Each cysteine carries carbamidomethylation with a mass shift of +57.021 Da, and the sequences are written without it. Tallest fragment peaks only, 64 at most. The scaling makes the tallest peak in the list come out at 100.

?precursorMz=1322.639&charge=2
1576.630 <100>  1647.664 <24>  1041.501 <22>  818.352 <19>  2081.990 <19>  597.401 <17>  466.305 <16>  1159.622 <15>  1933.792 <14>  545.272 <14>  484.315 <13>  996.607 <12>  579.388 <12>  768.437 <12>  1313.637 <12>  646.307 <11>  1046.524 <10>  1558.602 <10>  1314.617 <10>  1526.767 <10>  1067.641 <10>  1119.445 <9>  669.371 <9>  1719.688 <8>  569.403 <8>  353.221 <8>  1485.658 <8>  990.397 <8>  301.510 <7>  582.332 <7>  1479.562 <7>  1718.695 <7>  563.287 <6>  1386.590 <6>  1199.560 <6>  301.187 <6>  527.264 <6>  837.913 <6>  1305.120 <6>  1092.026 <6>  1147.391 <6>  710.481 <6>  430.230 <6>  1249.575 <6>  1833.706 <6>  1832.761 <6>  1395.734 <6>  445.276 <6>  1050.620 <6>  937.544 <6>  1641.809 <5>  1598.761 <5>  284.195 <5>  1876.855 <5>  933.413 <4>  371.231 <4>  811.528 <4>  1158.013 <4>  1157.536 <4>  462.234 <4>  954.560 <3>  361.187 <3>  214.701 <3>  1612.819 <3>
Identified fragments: 361.187 is b3 | 445.276 is y4 | 462.234 is b4 | 545.272 is b5-H2O | 563.287 is b5 | 582.332 is y5 | 669.371 is y6 | 768.437 is y7 | 1041.501 is y18^2 | 1046.524 is y9 | 1092.026 is y19^2 | 1157.536 is b20^2 | 1159.622 is y10 | 1199.560 is y21^2 | 1249.575 is b22^2 | 1313.637 is parent-H2O^2 | 1386.590 is b12 | 1395.734 is y12 | 1485.658 is b13 | 1526.767 is y13 | 1598.761 is b14 | 1641.809 is y14 | 1876.855 is b16 | 2081.990 is y18
Top candidate: VFNTTPDDLDMHVIYDVSHNIAK 0.99
Modified residues: none | Theoretical neutral mass: 2643.2639 Da | Matched intensity: 33% | Backbone bonds with an ion: 16 of 22 | Protein: RNA-splicing ligase RtcB homolog (RTCB, F1NYI3) | Order not fixed by the main ion series: V1-F2, P6-L9, Y15-D16, I21-A22

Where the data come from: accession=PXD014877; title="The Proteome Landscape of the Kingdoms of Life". Sample details: organism: Gallus gallus; fraction: high-pH fraction 7. Proteolysis was carried out with trypsin. MS instrument: Q Exactive | fragmentation: HCD.